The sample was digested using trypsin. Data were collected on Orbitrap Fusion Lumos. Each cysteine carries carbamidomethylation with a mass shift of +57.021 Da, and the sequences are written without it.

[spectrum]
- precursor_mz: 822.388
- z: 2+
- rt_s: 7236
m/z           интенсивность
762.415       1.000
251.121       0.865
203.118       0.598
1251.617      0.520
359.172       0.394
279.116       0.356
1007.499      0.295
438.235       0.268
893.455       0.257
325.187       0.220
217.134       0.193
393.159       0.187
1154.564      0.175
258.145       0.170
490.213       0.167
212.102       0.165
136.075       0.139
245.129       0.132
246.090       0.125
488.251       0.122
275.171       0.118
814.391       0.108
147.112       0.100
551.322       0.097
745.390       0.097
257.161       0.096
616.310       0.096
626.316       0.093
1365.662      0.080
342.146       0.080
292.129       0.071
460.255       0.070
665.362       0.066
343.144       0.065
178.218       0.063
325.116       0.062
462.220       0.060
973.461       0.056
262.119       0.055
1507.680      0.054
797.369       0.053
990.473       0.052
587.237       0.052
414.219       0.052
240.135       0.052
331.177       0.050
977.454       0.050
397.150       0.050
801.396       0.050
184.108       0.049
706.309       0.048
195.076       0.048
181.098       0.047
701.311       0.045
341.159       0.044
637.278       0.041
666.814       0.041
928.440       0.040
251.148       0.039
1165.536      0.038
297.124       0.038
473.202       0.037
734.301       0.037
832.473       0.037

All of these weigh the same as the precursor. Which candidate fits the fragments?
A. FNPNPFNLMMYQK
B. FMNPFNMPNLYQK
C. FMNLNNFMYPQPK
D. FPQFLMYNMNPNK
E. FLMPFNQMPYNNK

B, i.e. FMNPFNMPNLYQK.

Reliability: very high, 99%
Ions assigned: 136.075 (imm Y), 147.112 (y(1)+), 184.108 (internal-NP-CO), 212.102 (internal-NP), 217.134 (internal-PF-CO), 245.129 (internal-PF), 246.090 (internal-MN), 251.121 (a(2)+), 257.161 (y(2)-H2O+), 258.145 (y(2)-NH3+), 262.119 (internal-FN), 275.171 (y(2)+), 279.116 (b(2)+), 292.129 (internal-YQ), 325.187 (internal-PNL), 343.144 (internal-MNP), 359.172 (internal-NPF), 393.159 (b(3)+), 438.235 (y(3)+), 462.220 (a(4)+), 488.251 (internal-PNLY), 490.213 (b(4)+), 551.322 (y(4)+), 616.310 (internal-PNLYQ), 626.316 (y(10)++), 637.278 (b(5)+), 665.362 (y(5)+), 701.311 (internal-PFNMPN), 734.301 (b(6)-NH3+), 745.390 (y(6)-NH3+), 762.415 (y(6)+), 893.455 (y(7)+), 990.473 (y(8)-NH3+), 1007.499 (y(8)+), 1154.564 (y(9)+), 1251.617 (y(10)+), 1365.662 (y(11)+)